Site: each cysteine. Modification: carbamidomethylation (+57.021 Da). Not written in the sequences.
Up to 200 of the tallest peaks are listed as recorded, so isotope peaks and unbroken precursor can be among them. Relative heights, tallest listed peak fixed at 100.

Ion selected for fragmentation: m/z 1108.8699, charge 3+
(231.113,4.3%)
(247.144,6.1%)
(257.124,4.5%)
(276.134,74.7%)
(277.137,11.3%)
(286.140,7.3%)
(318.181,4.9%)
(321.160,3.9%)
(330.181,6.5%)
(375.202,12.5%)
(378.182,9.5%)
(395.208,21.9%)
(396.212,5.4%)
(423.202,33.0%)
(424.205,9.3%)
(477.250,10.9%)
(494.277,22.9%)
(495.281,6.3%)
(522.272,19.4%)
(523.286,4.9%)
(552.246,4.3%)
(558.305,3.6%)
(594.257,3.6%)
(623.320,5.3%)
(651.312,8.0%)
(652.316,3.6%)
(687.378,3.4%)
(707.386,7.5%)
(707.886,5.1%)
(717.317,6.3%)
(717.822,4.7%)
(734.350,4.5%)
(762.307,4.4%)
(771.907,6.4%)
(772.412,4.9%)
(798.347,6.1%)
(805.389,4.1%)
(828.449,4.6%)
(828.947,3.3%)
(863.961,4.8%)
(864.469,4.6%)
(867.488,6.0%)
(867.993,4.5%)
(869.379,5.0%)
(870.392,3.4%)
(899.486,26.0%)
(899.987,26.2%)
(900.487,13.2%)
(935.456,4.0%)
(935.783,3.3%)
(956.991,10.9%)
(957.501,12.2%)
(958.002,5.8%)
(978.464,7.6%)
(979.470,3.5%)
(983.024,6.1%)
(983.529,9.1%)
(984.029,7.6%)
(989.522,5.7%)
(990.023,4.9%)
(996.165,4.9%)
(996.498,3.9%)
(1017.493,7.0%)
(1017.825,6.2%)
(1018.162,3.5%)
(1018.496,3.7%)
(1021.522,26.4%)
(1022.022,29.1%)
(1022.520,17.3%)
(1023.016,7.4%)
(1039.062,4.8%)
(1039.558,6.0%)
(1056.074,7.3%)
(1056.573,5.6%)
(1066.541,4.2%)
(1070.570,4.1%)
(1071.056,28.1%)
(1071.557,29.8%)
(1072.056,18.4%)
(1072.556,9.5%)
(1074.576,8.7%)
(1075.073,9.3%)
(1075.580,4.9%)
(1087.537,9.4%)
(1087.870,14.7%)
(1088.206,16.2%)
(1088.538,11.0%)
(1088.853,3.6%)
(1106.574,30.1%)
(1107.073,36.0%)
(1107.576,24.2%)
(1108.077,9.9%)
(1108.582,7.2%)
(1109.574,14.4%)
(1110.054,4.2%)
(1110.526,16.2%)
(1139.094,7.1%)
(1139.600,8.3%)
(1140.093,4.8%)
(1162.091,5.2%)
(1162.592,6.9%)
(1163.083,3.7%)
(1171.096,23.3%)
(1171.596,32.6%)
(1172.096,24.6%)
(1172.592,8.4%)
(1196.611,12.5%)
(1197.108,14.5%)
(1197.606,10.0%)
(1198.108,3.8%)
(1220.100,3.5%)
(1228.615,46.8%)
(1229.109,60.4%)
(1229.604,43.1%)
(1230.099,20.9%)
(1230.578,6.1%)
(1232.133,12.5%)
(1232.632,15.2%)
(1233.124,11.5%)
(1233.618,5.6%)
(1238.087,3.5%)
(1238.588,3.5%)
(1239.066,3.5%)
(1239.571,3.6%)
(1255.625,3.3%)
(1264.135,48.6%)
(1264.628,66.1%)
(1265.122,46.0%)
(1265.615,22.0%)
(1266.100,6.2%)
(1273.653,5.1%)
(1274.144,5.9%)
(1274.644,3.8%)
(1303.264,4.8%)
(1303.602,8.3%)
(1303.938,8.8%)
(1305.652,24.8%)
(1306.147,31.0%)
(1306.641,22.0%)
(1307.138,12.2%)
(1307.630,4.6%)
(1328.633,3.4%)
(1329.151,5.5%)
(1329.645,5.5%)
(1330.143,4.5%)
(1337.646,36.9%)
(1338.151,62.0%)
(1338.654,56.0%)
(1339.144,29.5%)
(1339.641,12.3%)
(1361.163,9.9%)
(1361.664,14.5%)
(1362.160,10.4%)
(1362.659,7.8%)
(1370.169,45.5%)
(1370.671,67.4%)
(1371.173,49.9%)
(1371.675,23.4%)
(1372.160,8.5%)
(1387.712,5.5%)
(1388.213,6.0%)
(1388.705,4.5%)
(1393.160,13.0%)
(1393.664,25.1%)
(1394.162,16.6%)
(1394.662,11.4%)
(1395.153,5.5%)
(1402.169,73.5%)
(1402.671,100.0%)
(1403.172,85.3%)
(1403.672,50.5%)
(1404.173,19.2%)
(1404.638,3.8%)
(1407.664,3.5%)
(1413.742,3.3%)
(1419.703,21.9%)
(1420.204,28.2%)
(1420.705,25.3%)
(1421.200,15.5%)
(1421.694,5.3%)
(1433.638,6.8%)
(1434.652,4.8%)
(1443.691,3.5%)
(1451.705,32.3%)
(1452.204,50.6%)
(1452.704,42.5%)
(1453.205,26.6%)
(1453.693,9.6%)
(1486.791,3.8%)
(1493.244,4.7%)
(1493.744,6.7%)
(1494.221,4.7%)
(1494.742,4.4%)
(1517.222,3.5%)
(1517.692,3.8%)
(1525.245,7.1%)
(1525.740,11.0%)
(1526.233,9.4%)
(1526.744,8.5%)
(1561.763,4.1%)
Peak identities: 494.277 [y(8)²⁺], 558.305 [y(10)²⁺ +GA], 707.386 [y(13)²⁺ +GLQ], 771.907 [y(14)²⁺ +E], 828.449 [y(15)²⁺ +I], 863.961 [y(16)²⁺ +A], 899.486 [y(17)²⁺ +A], 956.991 [y(18)²⁺ +D], 1021.522 [y(19)²⁺ +E], 1071.056 [y(20)²⁺ +V], 1106.574 [y(21)²⁺ +A], 1171.096 [y(22)²⁺ +E], 1228.615 [y(23)²⁺ +D], 1264.135 [y(24)²⁺ +A], 1337.646 [y(25)²⁺ +M(+15.99)], 1402.169 [y(26)²⁺ +E], 1451.705 [y(27)²⁺ +V], 1525.245 [y(28)²⁺ +F], 276.134 [b(3) +GFA], 423.202 [b(4) +F], 522.272 [b(5) +V], 651.312 [b(6) +E], 798.347 [b(7) +M(+15.99)], 869.379 [b(8) +A], 867.488 [y(17)-CH4SO²⁺], 989.522 [y(19)-CH4SO²⁺], 1039.062 [y(20)-CH4SO²⁺], 1074.576 [y(21)-CH4SO²⁺], 1139.094 [y(22)-CH4SO²⁺], 1162.091 [y(22)-H2O²⁺], 1196.611 [y(23)-CH4SO²⁺], 1220.100 [y(23)-NH3²⁺], 1232.133 [y(24)-CH4SO²⁺], 1255.625 [y(24)-NH3²⁺], 1305.652 [y(25)-CH4SO²⁺], 1328.633 [y(25)-H2O²⁺], 1370.169 [y(26)-CH4SO²⁺], 1393.160 [y(26)-H2O²⁺], 1393.664 [y(26)-NH3²⁺], 1419.703 [y(27)-CH4SO²⁺], 1493.244 [y(28)-CH4SO²⁺], 734.350 [b(7)-CH4SO], 805.389 [b(8)-CH4SO], 395.208 [a(4)], 623.320 [a(6)], 1087.537 [parent-CH4SO³⁺], 247.144 [internal-FV], 257.124 [internal-QGA], 318.181 [internal-AFV], 277.137 [b(3) iso1], 396.212 [a(4) iso1], 424.205 [b(4) iso1], 652.316 [b(6) iso1], 707.886 [y(13)²⁺ iso1], 772.412 [y(14)²⁺ iso1], 828.947 [y(15)²⁺ iso1], 864.469 [y(16)²⁺ iso1], 867.993 [y(17)-CH4SO²⁺ iso1], 899.987 [y(17)²⁺ iso1], 900.487 [y(17)²⁺ iso2], 957.501 [y(18)²⁺ iso1], 958.002 [y(18)²⁺ iso2], 990.023 [y(19)-CH4SO²⁺ iso1], 1022.022 [y(19)²⁺ iso1], 1022.520 [y(19)²⁺ iso2], 1023.016 [y(19)²⁺ iso3], 1039.558 [y(20)-CH4SO²⁺ iso1], 1071.557 [y(20)²⁺ iso1], 1072.056 [y(20)²⁺ iso2], 1072.556 [y(20)²⁺ iso3], 1075.073 [y(21)-CH4SO²⁺ iso1], 1075.580 [y(21)-CH4SO²⁺ iso2], 1087.870 [parent-CH4SO³⁺ iso1], 1088.206 [parent-CH4SO³⁺ iso2], 1088.538 [parent-CH4SO³⁺ iso3], 1107.073 [y(21)²⁺ iso1], 1107.576 [y(21)²⁺ iso2], 1108.077 [y(21)²⁺ iso3], 1139.600 [y(22)-CH4SO²⁺ iso1], 1140.093 [y(22)-CH4SO²⁺ iso2], 1162.592 [y(22)-H2O²⁺ iso1], 1171.596 [y(22)²⁺ iso1], 1172.096 [y(22)²⁺ iso2], 1172.592 [y(22)²⁺ iso3], 1197.108 [y(23)-CH4SO²⁺ iso1], 1197.606 [y(23)-CH4SO²⁺ iso2], 1198.108 [y(23)-CH4SO²⁺ iso3], 1229.109 [y(23)²⁺ iso1], 1229.604 [y(23)²⁺ iso2], 1230.099 [y(23)²⁺ iso3], 1232.632 [y(24)-CH4SO²⁺ iso1], 1233.124 [y(24)-CH4SO²⁺ iso2], 1233.618 [y(24)-CH4SO²⁺ iso3], 1264.628 [y(24)²⁺ iso1], 1265.122 [y(24)²⁺ iso2], 1265.615 [y(24)²⁺ iso3], 1306.147 [y(25)-CH4SO²⁺ iso1], 1306.641 [y(25)-CH4SO²⁺ iso2], 1307.138 [y(25)-CH4SO²⁺ iso3], 1338.151 [y(25)²⁺ iso1], 1338.654 [y(25)²⁺ iso2], 1370.671 [y(26)-CH4SO²⁺ iso1], 1371.173 [y(26)-CH4SO²⁺ iso2], 1371.675 [y(26)-CH4SO²⁺ iso3], 1394.162 [y(26)-NH3²⁺ iso1], 1394.662 [y(26)-NH3²⁺ iso2], 1395.153 [y(26)-NH3²⁺ iso3], 1402.671 [y(26)²⁺ iso1], 1403.172 [y(26)²⁺ iso2], 1403.672 [y(26)²⁺ iso3], 1420.204 [y(27)-CH4SO²⁺ iso1], 1420.705 [y(27)-CH4SO²⁺ iso2], 1421.200 [y(27)-CH4SO²⁺ iso3], 1452.204 [y(27)²⁺ iso1], 1452.704 [y(27)²⁺ iso2], 1453.205 [y(27)²⁺ iso3], 1493.744 [y(28)-CH4SO²⁺ iso1], 1525.740 [y(28)²⁺ iso1], 1526.233 [y(28)²⁺ iso2], 1526.744 [y(28)²⁺ iso3]
Putative peptide: GFAFVEM(+15.99)ADEAVEDAAIEGLQGAELM(+15.99)GRPLR - 99%
Formula: C143H226N38O49S2; Calculated mass: 3323.5802 Da; Precursor mass error: +2.3 ppm; Cleavages seen: 18 of 30; Neutral mass: 3323.588 Da; Order taken from the database: G1-A3, G19-Q21, G22-A23, E24-R31

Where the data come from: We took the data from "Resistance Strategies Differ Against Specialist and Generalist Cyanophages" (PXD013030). Recorded for this sample: organism: Synechococcus; treatment: cyanophage infection. Cleaved with trypsin. Instrument used: Q Exactive. Fragmentation used: HCD.